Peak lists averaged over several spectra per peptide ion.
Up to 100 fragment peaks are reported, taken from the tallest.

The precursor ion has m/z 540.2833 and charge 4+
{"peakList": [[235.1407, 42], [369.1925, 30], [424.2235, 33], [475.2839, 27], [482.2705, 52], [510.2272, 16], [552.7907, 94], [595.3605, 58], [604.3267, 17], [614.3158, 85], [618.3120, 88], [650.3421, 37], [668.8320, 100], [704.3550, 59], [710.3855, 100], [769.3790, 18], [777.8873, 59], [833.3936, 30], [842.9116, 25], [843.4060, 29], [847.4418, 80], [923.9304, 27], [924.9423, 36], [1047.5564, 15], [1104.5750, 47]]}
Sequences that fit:
1. LVVYEFATMGSLHDILHGR	almost certain, 99%
Theoretical neutral mass: 2157.1041 Da; Explained intensity: 78%
Assigned peaks:
mz,ion
668.8320,y12^2
710.3855,y6
552.7907,y10^2
618.3120,y11^2
847.4418,y7
777.8873,y14^2
704.3550,y13^2
595.3605,y5
482.2705,y4
1104.5750,y10
424.2235,y7^2
833.3936,y15-H2O^2
369.1925,y3
475.2839,b4
923.9304,y16^2
769.3790,y14-NH3^2
604.3267,b5
1047.5564,y9

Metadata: The sample originates from Zea mays. Acquired with CID fragmentation.